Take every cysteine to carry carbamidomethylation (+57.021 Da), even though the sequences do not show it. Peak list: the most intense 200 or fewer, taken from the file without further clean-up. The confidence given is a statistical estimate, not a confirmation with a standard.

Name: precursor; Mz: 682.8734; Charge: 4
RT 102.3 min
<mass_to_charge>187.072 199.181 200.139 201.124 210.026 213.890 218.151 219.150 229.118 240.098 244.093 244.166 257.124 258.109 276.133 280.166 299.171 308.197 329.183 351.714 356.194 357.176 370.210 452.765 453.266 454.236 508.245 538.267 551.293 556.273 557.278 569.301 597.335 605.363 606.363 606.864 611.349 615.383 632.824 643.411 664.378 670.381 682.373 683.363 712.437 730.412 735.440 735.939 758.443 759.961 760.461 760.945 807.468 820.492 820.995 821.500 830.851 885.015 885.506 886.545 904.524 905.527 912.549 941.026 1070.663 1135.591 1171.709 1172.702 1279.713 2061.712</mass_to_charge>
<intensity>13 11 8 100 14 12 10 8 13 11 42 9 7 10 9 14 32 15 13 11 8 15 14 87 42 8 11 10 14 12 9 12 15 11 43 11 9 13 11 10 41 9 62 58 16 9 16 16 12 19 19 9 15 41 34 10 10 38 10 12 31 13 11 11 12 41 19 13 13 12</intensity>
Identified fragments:
218.151: y(2)+ +AK
643.411: y(6)+
758.443: y(7)+ +D
886.545: y(8)+ +K
1070.663: y(10)+ +AL
1171.709: y(11)+ +T
735.440: y(14)++ +ANI
820.492: y(16)++ +GI
885.015: y(17)++ +E
187.072: b(2)+ +DA
244.093: b(3)+ +G
357.176: b(4)+ +L
556.273: b(6)+ +QA
200.139: y(2)-H2O+
201.124: y(2)-NH3+
538.267: b(6)-H2O+
329.183: a(4)+
299.171: int GLQ
356.194: int GIAN
370.210: int AGLQ
557.278: b(6)+ iso1
735.939: y(14)++ iso1
820.995: y(16)++ iso1
821.500: y(16)++ iso2
Proposed peptide: DAGLQAFQQEGIANITALKDQLLAAK selected as M+1 (90%)
Mods: none; Calculated monoisotopic mass: 2726.4603 Da; Share of listed intensity explained: 37%; Source protein: Spectrin alpha chain, non-erythrocytic 1 (SPTAN1, Q13813); Species: Homo sapiens; Observed mass: 2727.464 Da (M+1 peak)

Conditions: The sample under study is from Homo sapiens. The sample: material: lung tissue; clinical group: lung adenocarcinoma tumor; method: nanoLC-MS/MS, Q Exactive Plus, data-dependent, label-free. Fragmentation was carried out by HCD.